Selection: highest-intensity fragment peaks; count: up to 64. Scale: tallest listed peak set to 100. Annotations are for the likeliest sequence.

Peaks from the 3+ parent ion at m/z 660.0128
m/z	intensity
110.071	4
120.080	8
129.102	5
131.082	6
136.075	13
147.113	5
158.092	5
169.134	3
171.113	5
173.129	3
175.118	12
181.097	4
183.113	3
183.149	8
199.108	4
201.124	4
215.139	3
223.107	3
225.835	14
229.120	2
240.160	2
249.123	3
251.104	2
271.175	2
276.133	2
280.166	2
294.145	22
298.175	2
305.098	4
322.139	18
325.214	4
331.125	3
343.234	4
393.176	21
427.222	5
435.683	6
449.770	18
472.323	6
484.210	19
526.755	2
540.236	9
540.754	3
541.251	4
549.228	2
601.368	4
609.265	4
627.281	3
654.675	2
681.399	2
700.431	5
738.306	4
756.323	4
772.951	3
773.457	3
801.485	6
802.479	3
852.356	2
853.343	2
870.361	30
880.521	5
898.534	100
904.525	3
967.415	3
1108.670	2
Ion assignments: imm F = 120.080; a1 = 131.082; imm Y = 136.075; y1-NH3 = 158.092; PT-CO internal = 171.113; TV-CO internal = 173.129; y1 = 175.118; PT-H2O internal = 181.097; TV-H2O internal = 183.113; PT internal = 199.108; TV internal = 201.124; VE internal = 229.120; y2-NH3 = 271.175; PTV-H2O internal = 280.166; a2 = 294.145; PTV internal = 298.175; b2 = 322.139; SEN internal = 331.125; b3 = 393.176; y8²⁺ = 449.770; y4 = 472.323; y5 = 601.368; b5-H2O = 609.265; b5 = 627.281; y6 = 700.431; b6-H2O = 738.306; b6 = 756.323; y7 = 801.485; b7-H2O = 852.356; b7-NH3 = 853.343; b7 = 870.361; y8-H2O = 880.521; y8 = 898.534; b8 = 967.415; y10 = 1108.670
Proposed sequence: [Carbamidomethyl]-TYAFSENPLPTVEIAIR
Estimated confidence: uncertain, 60%

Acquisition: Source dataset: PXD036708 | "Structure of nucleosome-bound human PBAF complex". organism=Homo sapiens. Sample conditions: strain: Expi293F; material: purified recombinant PBAF complex bound to acetylated nucleosome; treatment: DSS cross-linking with ADP-BeF3. The proteins had been digested by trypsin. Instrument: Q Exactive, HCD.